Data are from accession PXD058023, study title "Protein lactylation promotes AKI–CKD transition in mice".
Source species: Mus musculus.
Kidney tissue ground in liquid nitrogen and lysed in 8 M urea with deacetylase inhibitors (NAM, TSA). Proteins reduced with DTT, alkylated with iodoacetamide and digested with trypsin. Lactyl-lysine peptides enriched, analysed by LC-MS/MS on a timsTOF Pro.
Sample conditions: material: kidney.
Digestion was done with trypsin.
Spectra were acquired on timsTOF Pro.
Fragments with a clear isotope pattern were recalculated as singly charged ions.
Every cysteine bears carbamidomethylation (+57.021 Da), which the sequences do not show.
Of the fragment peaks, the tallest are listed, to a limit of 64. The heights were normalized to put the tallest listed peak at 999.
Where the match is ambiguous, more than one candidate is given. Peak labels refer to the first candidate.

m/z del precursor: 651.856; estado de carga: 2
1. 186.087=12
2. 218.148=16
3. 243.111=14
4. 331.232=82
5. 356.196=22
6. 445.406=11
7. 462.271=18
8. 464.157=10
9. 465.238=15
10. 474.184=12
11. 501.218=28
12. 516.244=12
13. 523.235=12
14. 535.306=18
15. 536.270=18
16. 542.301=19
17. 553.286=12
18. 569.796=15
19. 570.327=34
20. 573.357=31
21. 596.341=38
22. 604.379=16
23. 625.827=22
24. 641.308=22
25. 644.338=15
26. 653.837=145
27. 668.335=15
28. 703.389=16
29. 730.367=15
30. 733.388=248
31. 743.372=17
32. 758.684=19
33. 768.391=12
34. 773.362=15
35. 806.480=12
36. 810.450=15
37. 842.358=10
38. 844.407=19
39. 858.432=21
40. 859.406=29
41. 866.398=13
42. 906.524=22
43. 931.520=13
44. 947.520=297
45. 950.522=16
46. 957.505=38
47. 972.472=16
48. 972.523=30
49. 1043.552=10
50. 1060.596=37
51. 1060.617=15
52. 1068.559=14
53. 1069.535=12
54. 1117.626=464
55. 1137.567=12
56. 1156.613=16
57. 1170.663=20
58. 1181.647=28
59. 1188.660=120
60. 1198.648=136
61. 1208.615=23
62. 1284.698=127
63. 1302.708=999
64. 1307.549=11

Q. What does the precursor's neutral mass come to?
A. First m/z − 1.00728, then × 2: 1301.697 Da.

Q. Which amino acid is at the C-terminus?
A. K, lysine.

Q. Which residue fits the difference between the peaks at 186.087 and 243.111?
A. Here the gap is 57.024, a match for glycine (G) with its residue mass of 57.021.

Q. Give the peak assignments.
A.
mz,ion
218.148,y2 +AK
331.232,y3 +L
573.357,y5 +EL
733.388,y6 +C
947.520,y7 +K[hydroxyisobutyryl]
1060.617,y8 +L
1117.626,y9 +G
1188.660,y10 +A
186.087,b2 +NA
243.111,b3 +G
356.196,b4 +L
570.327,b5 +K[hydroxyisobutyryl]
730.367,b6 +C
859.406,b7 +E
972.472,b8 +L
1156.613,b10 +LA
1170.663,y10-H2O
842.358,b7-NH3
1068.559,b9-NH3
569.796,b10-H2O 2+
1302.708,prec
516.244,int. CELL

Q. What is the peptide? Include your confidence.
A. NAGLK[hydroxyisobutyryl]CELLAK [90%]

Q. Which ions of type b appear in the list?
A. b2, b3, b4, b5, b6, b7, b8 and b10.

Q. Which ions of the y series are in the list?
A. y2, y3, y5, y6, y7, y8, y9 and y10.